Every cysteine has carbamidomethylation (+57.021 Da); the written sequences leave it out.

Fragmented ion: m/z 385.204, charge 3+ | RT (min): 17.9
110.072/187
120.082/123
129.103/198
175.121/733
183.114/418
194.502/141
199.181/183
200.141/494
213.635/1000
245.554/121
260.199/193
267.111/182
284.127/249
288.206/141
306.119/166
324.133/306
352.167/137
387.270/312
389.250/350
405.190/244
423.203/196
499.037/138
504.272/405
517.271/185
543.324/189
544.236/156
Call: EHGVQVDTLR - almost certain, 99%
PTMs: none
Theoretical neutral mass: 1152.5887 Da
Backbone bonds with an ion: 7 of 9
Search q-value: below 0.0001
Marked peaks: imm(H) 110.072; y1 175.121; b2 267.111; y2 288.206; b3-H2O 306.119; b3 324.133; y3 389.250; b4-H2O 405.190; b4 423.203; y4 504.272

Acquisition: Source organism: Mycobacterium tuberculosis. The sample: material: cells; medium: Middlebrook 7H9 with OADC; extract: whole-cell lysate, in-gel trypsin digest. The peptides come from proteins digested with trypsin. Spectra from Q Exactive.